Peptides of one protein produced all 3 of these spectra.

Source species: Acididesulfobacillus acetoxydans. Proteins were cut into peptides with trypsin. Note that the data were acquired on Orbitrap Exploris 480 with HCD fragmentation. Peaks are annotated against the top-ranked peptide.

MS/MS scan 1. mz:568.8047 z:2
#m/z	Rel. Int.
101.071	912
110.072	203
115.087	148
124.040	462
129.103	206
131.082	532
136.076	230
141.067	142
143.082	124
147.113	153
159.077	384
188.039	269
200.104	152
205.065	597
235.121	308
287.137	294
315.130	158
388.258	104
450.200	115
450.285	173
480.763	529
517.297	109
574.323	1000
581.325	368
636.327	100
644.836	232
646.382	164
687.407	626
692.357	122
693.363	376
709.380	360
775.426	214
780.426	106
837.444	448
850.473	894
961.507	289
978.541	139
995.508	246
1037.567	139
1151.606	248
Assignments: 147.113 (y1 +K), 388.258 (y3 +QL), 517.297 (y4 +E), 574.323 (y5 +G), 687.407 (y6 +L), 850.473 (y7 +Y), 159.077 (b2 +SA), 287.137 (b3 +Q), 450.200 (b4 +Y), 129.103 (y1-H2O), 961.507 (y8-NH3), 480.763 (y8-H2O^2), 141.067 (b2-H2O), 131.082 (a2), 200.104 (AQ internal), 315.130 (GEQ internal), 101.071 (imm(Q)), 136.076 (imm(Y))
Best match: SAQYLGEQLK - very high
Likely interfering peptide: GM(ox)LPHNSLGAQMFRK (3+), giving 205.065 (b2), 450.285 (y3), 581.325 (y4), 709.380 (y5), 780.426 (y6), 837.444 (y7), 1037.567 (y9), 1151.606 (y10)

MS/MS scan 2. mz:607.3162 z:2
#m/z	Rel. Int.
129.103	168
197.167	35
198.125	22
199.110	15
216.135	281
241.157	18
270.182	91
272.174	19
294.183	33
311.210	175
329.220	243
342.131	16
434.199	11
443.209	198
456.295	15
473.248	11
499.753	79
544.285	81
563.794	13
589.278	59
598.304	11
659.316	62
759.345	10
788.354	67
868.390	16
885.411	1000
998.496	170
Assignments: 272.174 (y2 +PR), 473.248 (y4 +SN), 544.285 (y5 +A), 659.316 (y6 +D), 788.354 (y7 +E), 885.411 (y8 +P), 443.209 (y8^2), 998.496 (y9 +L), 499.753 (y9^2), 563.794 (y10^2 +K), 216.135 (b2 +SK), 329.220 (b3 +L), 868.390 (y8-NH3), 434.199 (y8-H2O^2), 198.125 (b2-H2O), 199.110 (b2-NH3), 311.210 (b3-H2O), 598.304 (p-H2O^2), 342.131 (PED internal)
Best match: SKLPEDASNPR - very high

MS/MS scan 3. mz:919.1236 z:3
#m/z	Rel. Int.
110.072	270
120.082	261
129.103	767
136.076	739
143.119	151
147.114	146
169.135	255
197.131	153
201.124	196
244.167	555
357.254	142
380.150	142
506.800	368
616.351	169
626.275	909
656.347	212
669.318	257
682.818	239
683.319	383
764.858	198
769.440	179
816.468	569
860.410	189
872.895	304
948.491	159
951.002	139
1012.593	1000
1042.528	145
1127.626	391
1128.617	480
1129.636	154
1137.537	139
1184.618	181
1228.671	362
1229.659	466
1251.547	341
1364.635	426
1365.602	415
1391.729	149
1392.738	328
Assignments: 147.114 (y1 +K), 244.167 (y2 +P), 357.254 (y3 +L), 616.351 (y5 +MQ), 816.468 (y7 +SL), 1012.593 (y9 +PV), 506.800 (y9^2), 1127.626 (y10 +D), 1228.671 (y11 +T), 1391.729 (y12 +Y), 948.491 (y16^2), 860.410 (b7), 1251.547 (b10 +FED), 626.275 (b10^2), 1364.635 (b11 +I), 682.818 (b11^2), 129.103 (y1-H2O), 169.135 (PV-CO internal), 197.131 (PV internal), 201.124 (SL internal), 380.150 (YTD internal), 656.347 (PVSLMQ internal), 120.082 (imm(F)), 136.076 (imm(Y)), 683.319 (b11^2 iso1)
Best match: TKKDEEEFEDIYTDPVSLMQLPK - very high

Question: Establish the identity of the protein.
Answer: Glutamate decarboxylase (DEACI_2571, A0A8S0X5T0).

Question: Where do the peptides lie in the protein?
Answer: TKKDEEEFEDIYTDPVSLMQLPK (8-30), SKLPEDASNPR (31-41), SAQYLGEQLK (348-357).

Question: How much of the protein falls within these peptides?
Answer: Coverage 10% (44/461 residues).